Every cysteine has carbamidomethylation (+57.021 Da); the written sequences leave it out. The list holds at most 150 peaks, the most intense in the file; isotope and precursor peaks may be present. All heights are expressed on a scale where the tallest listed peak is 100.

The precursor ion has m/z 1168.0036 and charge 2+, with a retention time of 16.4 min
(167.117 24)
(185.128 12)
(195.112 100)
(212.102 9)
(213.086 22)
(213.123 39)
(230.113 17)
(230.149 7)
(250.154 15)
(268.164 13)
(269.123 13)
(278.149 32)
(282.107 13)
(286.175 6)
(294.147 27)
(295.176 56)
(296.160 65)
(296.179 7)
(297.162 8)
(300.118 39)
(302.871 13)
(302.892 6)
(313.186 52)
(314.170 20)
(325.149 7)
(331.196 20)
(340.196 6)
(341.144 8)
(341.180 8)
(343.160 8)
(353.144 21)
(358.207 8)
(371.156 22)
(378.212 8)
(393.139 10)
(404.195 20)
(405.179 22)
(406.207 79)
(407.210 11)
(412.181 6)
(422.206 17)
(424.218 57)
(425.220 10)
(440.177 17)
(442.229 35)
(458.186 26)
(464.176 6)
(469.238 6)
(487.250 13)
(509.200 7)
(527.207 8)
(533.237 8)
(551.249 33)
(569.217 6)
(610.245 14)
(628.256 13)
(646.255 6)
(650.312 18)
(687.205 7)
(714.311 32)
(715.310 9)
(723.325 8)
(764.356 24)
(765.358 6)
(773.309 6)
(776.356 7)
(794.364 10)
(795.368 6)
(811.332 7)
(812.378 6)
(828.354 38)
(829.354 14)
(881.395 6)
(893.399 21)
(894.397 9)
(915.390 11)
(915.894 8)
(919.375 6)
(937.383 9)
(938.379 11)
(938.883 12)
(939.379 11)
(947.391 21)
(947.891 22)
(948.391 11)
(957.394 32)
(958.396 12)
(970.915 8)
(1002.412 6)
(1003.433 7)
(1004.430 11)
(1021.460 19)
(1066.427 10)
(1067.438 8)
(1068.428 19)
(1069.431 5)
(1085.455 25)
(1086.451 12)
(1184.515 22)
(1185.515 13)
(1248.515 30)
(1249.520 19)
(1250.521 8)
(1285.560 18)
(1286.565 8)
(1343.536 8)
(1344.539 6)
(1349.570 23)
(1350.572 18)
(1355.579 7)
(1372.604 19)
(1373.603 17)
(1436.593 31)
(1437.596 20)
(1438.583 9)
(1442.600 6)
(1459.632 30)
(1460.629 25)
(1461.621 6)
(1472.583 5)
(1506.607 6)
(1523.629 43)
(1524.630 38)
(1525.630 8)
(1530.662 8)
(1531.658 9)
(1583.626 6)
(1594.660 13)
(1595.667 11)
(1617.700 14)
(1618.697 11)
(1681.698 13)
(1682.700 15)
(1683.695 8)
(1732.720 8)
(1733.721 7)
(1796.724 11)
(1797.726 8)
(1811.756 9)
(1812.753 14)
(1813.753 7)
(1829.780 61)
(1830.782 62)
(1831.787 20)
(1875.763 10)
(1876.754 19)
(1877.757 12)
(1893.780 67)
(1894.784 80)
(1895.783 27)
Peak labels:
  294.147 y2+ +M[Oxidation]K
  422.206 y3+ +Q
  551.249 y4+ +E
  714.311 y5+ +Y
  828.354 y6+ +N
  957.394 y7+ +E
  1085.455 y8+ +Q
  1248.515 y9+ +Y
  1349.570 y10+ +T
  1436.593 y11+ +S
  1523.629 y12+ +S
  1594.660 y13+ +A
  1681.698 y14+ +S
  1796.724 y15+ +D
  1893.780 y16+ +P
  947.391 y16++
  213.123 b2+ +[Acetyl]-LG
  314.170 b3+ +T
  442.229 b4+ +Q
  812.378 b8+
  230.149 y2-CH4SO+
  358.207 y3-CH4SO+
  404.195 y3-H2O+
  405.179 y3-NH3+
  487.250 y4-CH4SO+
  533.237 y4-H2O+
  650.312 y5-CH4SO+
  764.356 y6-CH4SO+
  811.332 y6-NH3+
  893.399 y7-CH4SO+
  1021.460 y8-CH4SO+
  1068.428 y8-NH3+
  1184.515 y9-CH4SO+
  1285.560 y10-CH4SO+
  1372.604 y11-CH4SO+
  1459.632 y12-CH4SO+
  1506.607 y12-NH3+
  1530.662 y13-CH4SO+
  1617.700 y14-CH4SO+
  1732.720 y15-CH4SO+
  1829.780 y16-CH4SO+
  1875.763 y16-H2O+
  1876.754 y16-NH3+
  915.390 y16-CH4SO++
  938.379 y16-H2O++
  1002.412 y17-H2O++
  195.112 b2-H2O+
  296.160 b3-H2O+
  424.218 b4-H2O+
  723.325 b7-H2O+
  794.364 b8-H2O+
  881.395 b9-H2O+
  185.128 a2+
  286.175 a3+
  212.102 internal TQ-H2O
  213.086 internal PD
  230.113 internal TQ
  282.107 internal PDS-H2O
  300.118 internal PDS
  341.144 internal QPD
  371.156 internal PDSA
  458.186 internal PDSAS
  297.162 b3-H2O+ M+1
  425.220 b4-H2O+ M+1
  715.310 y5+ M+1
  765.358 y6-CH4SO+ M+1
  795.368 b8-H2O+ M+1
  829.354 y6+ M+1
  894.397 y7-CH4SO+ M+1
  915.894 y16-CH4SO++ M+1
  938.883 y16-H2O++ M+1
  939.379 y16-H2O++ M+2
  947.891 y16++ M+1
  948.391 y16++ M+2
  958.396 y7+ M+1
  1069.431 y8-NH3+ M+1
  1086.451 y8+ M+1
  1185.515 y9-CH4SO+ M+1
  1249.520 y9+ M+1
  1250.521 y9+ M+2
  1286.565 y10-CH4SO+ M+1
  1350.572 y10+ M+1
  1373.603 y11-CH4SO+ M+1
  1437.596 y11+ M+1
  1460.629 y12-CH4SO+ M+1
  1461.621 y12-CH4SO+ M+2
  1524.630 y12+ M+1
  1525.630 y12+ M+2
  1531.658 y13-CH4SO+ M+1
  1595.667 y13+ M+1
  1618.697 y14-CH4SO+ M+1
  1682.700 y14+ M+1
  1683.695 y14+ M+2
  1733.721 y15-CH4SO+ M+1
  1797.726 y15+ M+1
  1830.782 y16-CH4SO+ M+1
  1831.787 y16-CH4SO+ M+2
  1877.757 y16-NH3+ M+1
  1894.784 y16+ M+1
  1895.783 y16+ M+2
Candidate: [Acetyl]-LGTQPDSASSTYQENYEQM[Oxidation]K
Conf.: probable, 85%
Runners-up: -
PTMs: acetylation on the N-terminus and oxidation on M19
Chemical formula: C97H147N25O40S
Theoretical neutral mass: 2333.9958 Da
Precursor mass error: -1.3 ppm
Bond coverage: 17 of 19
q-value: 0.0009
Protein match: Methylcrotonoyl-CoA carboxylase beta chain, mitochondrial (Mccc2, Q3ULD5)
Position in protein: 31-50
Precursor neutral mass: 2333.993 Da
Order not shown by the fragments: L1-G2, M19-K20

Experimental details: The sample is from Mus musculus. Sample conditions: genotype: wild type; treatment: anti-MCCA antibody pull-down. Digestion was done with trypsin. Run on Q Exactive, fragmented with HCD.